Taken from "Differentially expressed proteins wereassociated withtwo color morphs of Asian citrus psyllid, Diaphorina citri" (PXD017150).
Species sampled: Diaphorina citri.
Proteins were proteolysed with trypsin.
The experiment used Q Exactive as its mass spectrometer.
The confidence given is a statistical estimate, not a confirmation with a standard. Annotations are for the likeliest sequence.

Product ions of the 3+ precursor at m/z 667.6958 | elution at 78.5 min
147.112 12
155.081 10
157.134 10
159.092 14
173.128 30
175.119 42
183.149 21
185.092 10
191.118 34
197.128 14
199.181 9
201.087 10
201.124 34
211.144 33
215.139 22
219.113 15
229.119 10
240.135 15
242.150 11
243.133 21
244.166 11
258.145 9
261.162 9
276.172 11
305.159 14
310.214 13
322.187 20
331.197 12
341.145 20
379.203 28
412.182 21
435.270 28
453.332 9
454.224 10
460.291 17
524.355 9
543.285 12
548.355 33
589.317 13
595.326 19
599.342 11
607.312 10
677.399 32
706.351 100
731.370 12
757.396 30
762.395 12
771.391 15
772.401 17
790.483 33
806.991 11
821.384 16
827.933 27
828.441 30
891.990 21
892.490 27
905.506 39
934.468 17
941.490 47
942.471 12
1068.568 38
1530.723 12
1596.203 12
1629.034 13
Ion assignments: 175.12 is y1 | 322.19 is y2 | 435.27 is y3 | 548.36 is y4 | 677.40 is y5 | 790.48 is y6 | 905.51 is y7 | 1068.57 is y8 | 771.39 is y12++ | 827.93 is y13++ | 891.99 is y14++ | 219.11 is b2 | 460.29 is b4 | 305.16 is y2-NH3 | 762.40 is y12-H2O++ | 191.12 is a2 | 828.44 is y13++ 13C | 892.49 is y14++ 13C
Rank 1: AFKLESEKYDLEIIFR
Match confidence: 0.99
Alternatives: -
Calculated monoisotopic mass: 2000.0619 Da; Bonds covered: 11 of 15; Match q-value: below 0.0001; Neutral mass: 2000.066 Da